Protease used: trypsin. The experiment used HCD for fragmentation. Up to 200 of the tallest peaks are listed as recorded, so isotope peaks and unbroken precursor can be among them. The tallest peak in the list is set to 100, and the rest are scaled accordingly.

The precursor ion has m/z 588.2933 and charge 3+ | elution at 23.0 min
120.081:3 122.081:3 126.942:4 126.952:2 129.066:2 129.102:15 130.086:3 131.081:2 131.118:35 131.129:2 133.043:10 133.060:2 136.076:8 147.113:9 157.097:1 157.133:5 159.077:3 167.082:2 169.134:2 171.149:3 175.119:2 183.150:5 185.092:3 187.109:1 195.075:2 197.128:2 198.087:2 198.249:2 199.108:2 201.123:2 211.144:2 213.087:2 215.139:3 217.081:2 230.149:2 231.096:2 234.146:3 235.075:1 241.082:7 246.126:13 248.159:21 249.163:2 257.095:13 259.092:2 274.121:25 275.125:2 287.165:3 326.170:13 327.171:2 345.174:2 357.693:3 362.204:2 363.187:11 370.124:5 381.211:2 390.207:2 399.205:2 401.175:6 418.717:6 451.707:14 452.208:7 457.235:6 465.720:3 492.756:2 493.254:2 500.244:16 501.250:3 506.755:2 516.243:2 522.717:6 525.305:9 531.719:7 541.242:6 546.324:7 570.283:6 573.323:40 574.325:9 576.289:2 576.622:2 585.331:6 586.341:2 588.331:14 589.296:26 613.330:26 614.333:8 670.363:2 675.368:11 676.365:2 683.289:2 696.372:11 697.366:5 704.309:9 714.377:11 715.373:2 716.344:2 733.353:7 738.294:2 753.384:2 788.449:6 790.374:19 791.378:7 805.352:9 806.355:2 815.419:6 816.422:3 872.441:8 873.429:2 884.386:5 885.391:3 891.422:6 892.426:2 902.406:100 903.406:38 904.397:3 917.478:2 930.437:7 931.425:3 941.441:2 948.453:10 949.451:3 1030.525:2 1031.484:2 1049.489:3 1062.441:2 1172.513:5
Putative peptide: ERDVLTTGTGC[Carbamidomethyl]PIDTK (0.99)
Monoisotopic mass: 1761.8567 Da
Mass error: +0.8 ppm
Share of listed intensity explained: 38%
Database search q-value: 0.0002
Neutral mass: 1761.858 Da
Residues whose order the peaks leave open: E1-D3, P12-I13
Ions assigned: 573.323: y5, 613.330: b5, 248.159: y2, 790.374: y7, 500.244: b4, 129.102: y1-H2O, 326.170: PID internal, 714.377: b6, 696.372: b6-H2O, 363.187: y3, 133.043: Imm-C(cam), 948.453: y9, 147.113: y1, 574.325: y5 M+1, 872.441: b8, 614.333: b5 M+1, 930.437: y9-H2O, 733.353: y6, 791.378: y7 M+1, 891.422: y8, 401.175: b3, 815.419: b7, 585.331: a5, 287.165: y5^2+, 501.250: b4 M+1, 465.720: y9-H2O^2+, 130.086: y1-NH3, 357.693: b6^2+, 1049.489: y10, 949.451: y9 M+1, 816.422: b7 M+1, 931.425: y9-NH3, 1030.525: b10, 516.243: y10-H2O^2+, 1031.484: y10-H2O, 249.163: y2 M+1, 506.755: b10-H2O^2+, 892.426: y8 M+1, 345.174: y3-H2O, 230.149: y2-H2O, 399.205: b7-H2O^2+, 327.171: PID internal M+1